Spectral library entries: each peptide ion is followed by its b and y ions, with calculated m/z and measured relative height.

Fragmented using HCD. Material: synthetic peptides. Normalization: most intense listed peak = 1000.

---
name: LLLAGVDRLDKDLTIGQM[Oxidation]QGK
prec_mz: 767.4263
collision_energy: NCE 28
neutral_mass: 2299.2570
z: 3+
ms2:
- [147.113, 45, "y1+"]
- [204.134, 67, "y2+"]
- [227.175, 1000, "b2+"]
- [332.193, 41, "y3+"]
- [340.259, 330, "b3+"]
- [411.297, 108, "b4+"]
- [439.724, 18, "y8++"]
- [468.318, 19, "b5+"]
- [479.228, 78, "y4+"]
- [597.864, 20, "b11++"]
- [607.287, 42, "y5+"]
- [617.827, 54, "y11++"]
- [655.377, 245, "b12++"]
- [664.308, 431, "y6+"]
- [675.340, 44, "y12++"]
- [711.919, 148, "b13++"]
- [762.443, 179, "b14++"]
- [777.392, 248, "y7+"]
- [809.933, 88, "y14++"]
- [818.985, 74, "b15++"]
- [847.496, 30, "b16++"]
- [867.446, 68, "y15++"]
- [878.440, 221, "y8+"]
- [916.980, 59, "y16++"]
- [945.491, 397, "y17++"]
- [981.010, 555, "y18++"]
- [991.524, 86, "y9+"]
- [1037.552, 711, "y19++"]
- [1066.625, 70, "b10+"]
- [1094.094, 71, "y20++"]
- [1106.551, 65, "y10+"]
- [1234.646, 27, "y11+"]

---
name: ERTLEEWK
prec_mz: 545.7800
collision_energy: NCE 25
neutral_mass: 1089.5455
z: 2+
ms2:
- [147.113, 210, "y1+"]
- [286.151, 29, "b2+"]
- [333.192, 709, "y2+"]
- [462.235, 89, "y3+"]
- [472.727, 24, "b7++"]
- [481.259, 309, "y7++"]
- [500.283, 33, "b4+"]
- [591.277, 27, "y4+"]
- [629.325, 208, "b5+"]
- [704.361, 8, "y5+"]
- [758.368, 1000, "b6+"]
- [805.409, 41, "y6+"]
- [944.447, 367, "b7+"]

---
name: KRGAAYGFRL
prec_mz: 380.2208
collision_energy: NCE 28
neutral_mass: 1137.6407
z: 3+
ms2:
- [132.102, 15, "y1+"]
- [143.105, 1, "b2++"]
- [171.616, 5, "b3++"]
- [207.135, 42, "b4++"]
- [218.139, 38, "y3++"]
- [242.653, 117, "b5++"]
- [246.650, 44, "y4++"]
- [285.203, 12, "b2+"]
- [288.203, 80, "y2+"]
- [324.185, 102, "b6++"]
- [328.182, 110, "y5++"]
- [342.225, 9, "b3+"]
- [352.696, 10, "b7++"]
- [363.700, 2, "y6++"]
- [413.262, 70, "b4+"]
- [426.230, 3, "b8++"]
- [435.271, 165, "y3+"]
- [484.299, 202, "b5+"]
- [492.293, 1000, "y4+"]
- [504.280, 2, "b9++"]
- [505.780, 27, "y9++"]
- [647.362, 13, "b6+"]
- [655.356, 172, "y5+"]
- [704.384, 4, "b7+"]
- [726.393, 16, "y6+"]
- [797.430, 1, "y7+"]
- [851.452, 1, "b8+"]
- [854.452, 1, "y8+"]

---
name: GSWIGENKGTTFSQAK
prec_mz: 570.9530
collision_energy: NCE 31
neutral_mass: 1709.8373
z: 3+
ms2:
- [145.061, 26, "b2+"]
- [147.113, 68, "y1+"]
- [218.150, 76, "y2+"]
- [331.140, 159, "b3+"]
- [433.241, 76, "y4+"]
- [444.224, 24, "b4+"]
- [484.264, 23, "y9++"]
- [541.285, 140, "y10++"]
- [580.309, 65, "y5+"]
- [605.807, 24, "y11++"]
- [634.318, 1000, "y12++"]
- [681.357, 81, "y6+"]
- [690.859, 546, "y13++"]
- [782.404, 29, "y7+"]
- [783.899, 50, "y14++"]
- [839.426, 297, "y8+"]
- [967.521, 24, "y9+"]

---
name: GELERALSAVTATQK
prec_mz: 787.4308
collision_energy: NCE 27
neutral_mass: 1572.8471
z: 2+
ms2:
- [147.113, 406, "y1+"]
- [275.171, 447, "y2+"]
- [376.219, 644, "y3+"]
- [447.256, 329, "y4+"]
- [464.248, 60, "b9++"]
- [513.783, 120, "b10++"]
- [548.304, 698, "y5+"]
- [564.306, 293, "b11++"]
- [573.336, 204, "y11++"]
- [585.299, 186, "b5+"]
- [650.349, 171, "b13++"]
- [656.336, 98, "b6+"]
- [694.399, 629, "y13++"]
- [769.420, 512, "b7+"]
- [805.441, 274, "y8+"]
- [856.452, 147, "b8+"]
- [918.525, 67, "y9+"]
- [927.489, 358, "b9+"]
- [989.563, 87, "y10+"]
- [1026.558, 1000, "b10+"]
- [1127.605, 408, "b11+"]
- [1198.643, 674, "b12+"]
- [1299.690, 714, "b13+"]
- [1427.749, 459, "b14+"]

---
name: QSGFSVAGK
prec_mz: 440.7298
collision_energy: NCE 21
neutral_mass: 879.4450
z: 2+
ms2:
- [147.113, 57, "y1+"]
- [204.134, 315, "y2+"]
- [216.098, 108, "b2+"]
- [273.119, 13, "b3+"]
- [275.171, 605, "y3+"]
- [304.674, 46, "y6++"]
- [333.184, 70, "y7++"]
- [374.240, 233, "y4+"]
- [376.701, 41, "y8++"]
- [420.188, 5, "b4+"]
- [461.272, 1000, "y5+"]
- [608.340, 102, "y6+"]
- [665.362, 414, "y7+"]
- [734.347, 17, "b8+"]
- [752.394, 182, "y8+"]

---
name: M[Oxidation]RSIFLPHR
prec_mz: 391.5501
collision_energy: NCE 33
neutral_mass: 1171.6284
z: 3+
ms2:
- [156.593, 15, "y2++"]
- [175.119, 416, "y1+"]
- [196.092, 3, "b3++"]
- [205.119, 169, "y3++"]
- [252.634, 5, "b4++"]
- [261.661, 5, "y4++"]
- [304.144, 23, "b2+"]
- [312.178, 217, "y2+"]
- [391.176, 80, "b3+"]
- [391.737, 3, "y6++"]
- [409.231, 1000, "y3+"]
- [504.260, 444, "b4+"]
- [522.315, 94, "y4+"]
- [651.328, 374, "b5+"]
- [669.383, 33, "y5+"]
- [764.412, 16, "b6+"]

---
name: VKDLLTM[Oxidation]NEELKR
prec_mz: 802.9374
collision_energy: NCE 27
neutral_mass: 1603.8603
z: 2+
ms2:
- [175.119, 314, "y1+"]
- [228.171, 227, "b2+"]
- [303.214, 156, "y2+"]
- [343.198, 451, "b3+"]
- [456.282, 257, "b4+"]
- [545.341, 185, "y4+"]
- [569.366, 312, "b5+"]
- [631.842, 244, "y10++"]
- [670.413, 115, "b6+"]
- [689.356, 791, "y11++"]
- [753.403, 423, "y12++"]
- [788.426, 297, "y6+"]
- [935.461, 332, "y7+"]
- [1036.509, 1000, "y8+"]
- [1149.593, 586, "y9+"]
- [1262.677, 271, "y10+"]
- [1377.704, 510, "y11+"]
- [1430.756, 127, "b12+"]

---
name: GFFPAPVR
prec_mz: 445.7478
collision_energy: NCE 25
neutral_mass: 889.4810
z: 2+
ms2:
- [175.119, 14, "y1+"]
- [205.097, 166, "b2+"]
- [221.642, 4, "y4++"]
- [270.169, 398, "y5++"]
- [274.187, 1, "y2+"]
- [343.703, 227, "y6++"]
- [352.166, 46, "b3+"]
- [371.240, 89, "y3+"]
- [442.277, 76, "y4+"]
- [449.218, 2, "b4+"]
- [520.255, 1, "b5+"]
- [539.330, 1000, "y5+"]
- [686.398, 105, "y6+"]

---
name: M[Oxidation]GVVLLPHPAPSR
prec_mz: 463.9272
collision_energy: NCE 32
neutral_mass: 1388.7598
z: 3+
ms2:
- [175.119, 32, "y1+"]
- [205.064, 149, "b2+"]
- [264.150, 77, "y5++"]
- [304.133, 183, "b3+"]
- [332.680, 145, "y6++"]
- [359.204, 101, "y3+"]
- [381.206, 246, "y7++"]
- [403.201, 30, "b4+"]
- [430.241, 57, "y4+"]
- [437.748, 64, "y8++"]
- [494.290, 60, "y9++"]
- [516.285, 19, "b5+"]
- [516.289, 19, "b10++"]
- [527.294, 1000, "y5+"]
- [543.825, 92, "y10++"]
- [593.359, 8, "y11++"]
- [621.870, 13, "y12++"]
- [629.369, 21, "b6+"]
- [664.353, 85, "y6+"]
- [726.422, 8, "b7+"]
- [761.405, 434, "y7+"]
- [874.489, 50, "y8+"]
- [987.573, 16, "y9+"]

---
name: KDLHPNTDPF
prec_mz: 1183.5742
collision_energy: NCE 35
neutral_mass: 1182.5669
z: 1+
ms2:
- [244.129, 20, "b2+"]
- [263.139, 280, "y2+"]
- [357.213, 37, "b3+"]
- [378.166, 46, "y3+"]
- [479.214, 18, "y4+"]
- [494.272, 1000, "b4+"]
- [591.325, 34, "b5+"]
- [593.257, 9, "y5+"]
- [690.309, 488, "y6+"]
- [705.368, 66, "b6+"]
- [806.416, 47, "b7+"]
- [827.368, 64, "y7+"]
- [921.442, 466, "b8+"]
- [940.452, 74, "y8+"]
- [1018.495, 9, "b9+"]
- [1055.479, 12, "y9+"]

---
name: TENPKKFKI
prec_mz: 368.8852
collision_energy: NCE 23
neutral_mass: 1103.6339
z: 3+
ms2:
- [132.102, 78, "y1+"]
- [231.098, 152, "b2+"]
- [380.758, 248, "y6++"]
- [437.779, 475, "y7++"]
- [487.277, 232, "b8++"]
- [502.300, 1000, "y8++"]
- [535.360, 48, "y4+"]
- [760.508, 103, "y6+"]

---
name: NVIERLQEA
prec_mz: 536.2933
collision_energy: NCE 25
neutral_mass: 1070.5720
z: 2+
ms2:
- [214.119, 419, "b2+"]
- [219.098, 45, "y2+"]
- [327.203, 79, "b3+"]
- [347.156, 19, "y3+"]
- [363.219, 2, "b6++"]
- [427.248, 19, "b7++"]
- [429.738, 51, "y7++"]
- [456.245, 5, "b4+"]
- [460.240, 8, "y4+"]
- [479.272, 15, "y8++"]
- [491.769, 58, "b8++"]
- [612.346, 28, "b5+"]
- [616.341, 52, "y5+"]
- [725.430, 46, "b6+"]
- [745.384, 278, "y6+"]
- [853.489, 141, "b7+"]
- [858.468, 1000, "y7+"]
- [957.536, 10, "y8+"]
- [982.532, 6, "b8+"]

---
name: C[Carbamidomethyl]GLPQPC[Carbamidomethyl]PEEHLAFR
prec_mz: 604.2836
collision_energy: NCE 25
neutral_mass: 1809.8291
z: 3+
ms2:
- [218.059, 296, "b2+"]
- [322.187, 8, "y2+"]
- [331.143, 524, "b3+"]
- [499.756, 42, "y8++"]
- [506.309, 10, "y4+"]
- [556.255, 69, "b5+"]
- [579.772, 11, "y9++"]
- [628.298, 762, "y10++"]
- [643.367, 9, "y5+"]
- [692.327, 40, "y11++"]
- [740.854, 1000, "y12++"]
- [797.396, 60, "y13++"]
- [998.505, 156, "y8+"]
- [1255.589, 217, "y10+"]